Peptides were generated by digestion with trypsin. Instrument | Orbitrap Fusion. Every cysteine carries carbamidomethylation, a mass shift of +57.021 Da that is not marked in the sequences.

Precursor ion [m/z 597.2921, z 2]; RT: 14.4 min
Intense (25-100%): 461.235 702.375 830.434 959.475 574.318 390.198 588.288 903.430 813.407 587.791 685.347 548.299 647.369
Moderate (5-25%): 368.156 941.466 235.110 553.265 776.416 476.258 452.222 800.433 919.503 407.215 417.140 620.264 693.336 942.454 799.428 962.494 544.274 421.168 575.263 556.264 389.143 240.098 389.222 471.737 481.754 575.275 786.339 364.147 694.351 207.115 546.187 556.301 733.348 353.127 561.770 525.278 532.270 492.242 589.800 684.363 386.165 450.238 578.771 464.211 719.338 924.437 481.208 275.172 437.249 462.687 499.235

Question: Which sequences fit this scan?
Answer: AYEQQLADGAK - 0.99

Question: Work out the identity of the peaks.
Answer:
| m/z | ion |
|---|---|
| 207.12 | a2 |
| 235.11 | b2 |
| 275.17 | y3 |
| 364.15 | b3 |
| 368.16 | internal EQQ-H2O |
| 386.17 | internal EQQ |
| 390.20 | y4 |
| 421.17 | internal YEQ |
| 461.24 | y5 |
| 553.27 | y10-NH3 2+ |
| 556.30 | y6-H2O |
| 561.77 | y10 2+ |
| 574.32 | y6 |
| 588.29 | p-H2O 2+ |
| 620.26 | b5 |
| 684.36 | y7-H2O |
| 685.35 | y7-NH3 |
| 702.38 | y7 |
| 733.35 | b6 |
| 813.41 | y8-NH3 |
| 830.43 | y8 |
| 941.47 | y9-H2O |
| 942.45 | y9-NH3 |
| 959.48 | y9 |